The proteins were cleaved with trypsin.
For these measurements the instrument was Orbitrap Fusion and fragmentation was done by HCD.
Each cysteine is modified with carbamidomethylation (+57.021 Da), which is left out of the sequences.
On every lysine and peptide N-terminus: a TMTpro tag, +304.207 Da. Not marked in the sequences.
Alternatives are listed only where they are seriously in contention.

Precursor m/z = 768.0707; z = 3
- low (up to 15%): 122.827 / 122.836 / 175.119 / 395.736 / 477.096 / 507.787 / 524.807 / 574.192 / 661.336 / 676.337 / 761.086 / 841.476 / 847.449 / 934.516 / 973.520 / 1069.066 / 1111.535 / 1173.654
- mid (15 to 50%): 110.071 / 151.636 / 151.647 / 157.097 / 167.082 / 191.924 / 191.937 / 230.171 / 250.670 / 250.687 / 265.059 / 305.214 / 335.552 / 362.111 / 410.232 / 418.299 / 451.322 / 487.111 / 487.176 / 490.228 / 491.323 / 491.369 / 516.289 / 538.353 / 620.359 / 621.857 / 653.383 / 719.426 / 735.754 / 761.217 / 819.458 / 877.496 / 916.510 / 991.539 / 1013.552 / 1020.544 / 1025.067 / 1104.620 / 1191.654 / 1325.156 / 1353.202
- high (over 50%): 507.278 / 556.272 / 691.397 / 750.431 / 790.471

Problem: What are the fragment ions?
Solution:
| m/z | ion |
|---|---|
| 451.322 | y1 |
| 538.353 | y2 |
| 653.383 | y3 |
| 750.431 | y4 |
| 1111.535 | y7 |
| 556.272 | y7(2+) |
| 507.278 | b2 |
| 620.359 | b3 |
| 691.397 | b4 |
| 790.471 | b5 |
| 877.496 | b6 |
| 991.539 | b7 |
| 1104.620 | b8 |
| 1191.654 | b9 |
| 819.458 | y5-H3PO4 |
| 410.232 | y5-H3PO4(2+) |
| 916.510 | y6-H3PO4 |
| 1013.552 | y7-H3PO4 |
| 973.520 | b7-H2O |
| 1173.654 | b9-H2O |
| 265.059 | int PS(ph) |
| 362.111 | int PPS(ph) |
| 574.192 | int PPS(ph)PD |
| 305.214 | tag ion |

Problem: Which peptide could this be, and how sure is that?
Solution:
#1 SDLAVSNISPPS(ph)PDSK - 99%